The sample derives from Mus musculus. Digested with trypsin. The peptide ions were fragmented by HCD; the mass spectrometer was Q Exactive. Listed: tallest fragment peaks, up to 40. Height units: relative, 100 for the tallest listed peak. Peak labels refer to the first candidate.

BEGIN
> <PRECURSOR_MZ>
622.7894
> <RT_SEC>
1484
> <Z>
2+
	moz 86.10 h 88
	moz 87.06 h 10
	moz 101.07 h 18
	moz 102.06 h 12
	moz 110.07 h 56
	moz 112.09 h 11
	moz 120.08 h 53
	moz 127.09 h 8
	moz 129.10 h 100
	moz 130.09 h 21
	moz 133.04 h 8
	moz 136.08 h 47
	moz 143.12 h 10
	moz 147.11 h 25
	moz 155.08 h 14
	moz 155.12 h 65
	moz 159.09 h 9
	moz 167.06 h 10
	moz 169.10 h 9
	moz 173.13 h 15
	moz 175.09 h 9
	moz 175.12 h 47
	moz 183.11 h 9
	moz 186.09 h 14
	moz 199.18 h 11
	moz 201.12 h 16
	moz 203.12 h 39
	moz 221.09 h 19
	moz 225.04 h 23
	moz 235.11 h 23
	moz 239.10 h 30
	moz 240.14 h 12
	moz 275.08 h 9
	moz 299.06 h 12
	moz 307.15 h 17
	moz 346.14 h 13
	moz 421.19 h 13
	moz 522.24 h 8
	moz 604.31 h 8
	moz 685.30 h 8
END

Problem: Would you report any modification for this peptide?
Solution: Yes, the peptide is modified: carbamidomethylation on C9.

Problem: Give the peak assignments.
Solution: 147.11 is y1 +K, 307.15 is y2 +C(cam), 421.19 is y3 +N, 522.24 is y4 +T, 685.30 is y5 +Y, 346.14 is b3 +VMD, 129.10 is y1-H2O, 130.09 is y1-NH3, 203.12 is a2, 86.10 is imm L/I, 87.06 is imm N, 133.04 is imm C(cam), 136.08 is imm Y

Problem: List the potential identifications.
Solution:
- VMDLTYTNC(cam)K (0.99)

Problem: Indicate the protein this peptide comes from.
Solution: Macrophage-expressed gene 1 protein (Mpeg1, A1L314), residues 62 to 71.

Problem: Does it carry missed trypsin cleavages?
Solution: Missed cleavages: none.

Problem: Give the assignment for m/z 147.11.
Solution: That's y1 at m/z 147.11, in other words the last residue (K), charge 1+.

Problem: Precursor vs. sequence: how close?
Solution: The computed m/z is 622.7861; the error is therefore +5.3 ppm.